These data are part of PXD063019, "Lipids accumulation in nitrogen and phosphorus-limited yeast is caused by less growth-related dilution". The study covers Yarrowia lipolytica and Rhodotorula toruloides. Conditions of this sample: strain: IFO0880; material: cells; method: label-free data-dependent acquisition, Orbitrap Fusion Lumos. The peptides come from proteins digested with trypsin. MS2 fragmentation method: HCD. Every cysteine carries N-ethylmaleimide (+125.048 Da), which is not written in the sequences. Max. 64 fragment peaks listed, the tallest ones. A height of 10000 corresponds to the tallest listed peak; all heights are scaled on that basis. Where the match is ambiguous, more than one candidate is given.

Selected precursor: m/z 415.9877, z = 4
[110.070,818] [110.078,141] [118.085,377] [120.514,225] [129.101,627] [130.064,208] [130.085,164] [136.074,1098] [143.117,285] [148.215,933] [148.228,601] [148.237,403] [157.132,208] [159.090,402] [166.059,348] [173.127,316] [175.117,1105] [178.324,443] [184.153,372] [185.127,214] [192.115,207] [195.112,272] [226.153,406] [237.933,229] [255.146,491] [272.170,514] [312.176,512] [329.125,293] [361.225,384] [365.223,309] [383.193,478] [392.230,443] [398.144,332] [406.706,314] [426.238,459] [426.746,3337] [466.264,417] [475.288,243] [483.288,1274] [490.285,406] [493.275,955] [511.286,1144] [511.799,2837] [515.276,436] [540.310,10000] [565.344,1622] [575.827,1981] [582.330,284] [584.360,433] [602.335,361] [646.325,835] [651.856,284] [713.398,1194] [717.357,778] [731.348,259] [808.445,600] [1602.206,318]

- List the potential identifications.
  KPPSTAGGLMRPPVPR (high)

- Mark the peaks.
  175.12 y(1)
195.11 internal PP
226.15 b(2)
255.15 y(2)-NH3
272.17 y(2)
361.23 y(6)++
383.19 internal PPST
392.23 b(4)-H2O
426.75 y(7)++
483.29 y(8)++
493.28 b(5)-H2O
511.29 b(5)
511.80 y(9)++
540.31 y(10)++
565.34 y(5)
575.83 y(11)++

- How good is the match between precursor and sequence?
  Expected m/z 415.9883; deviation -1.6 ppm.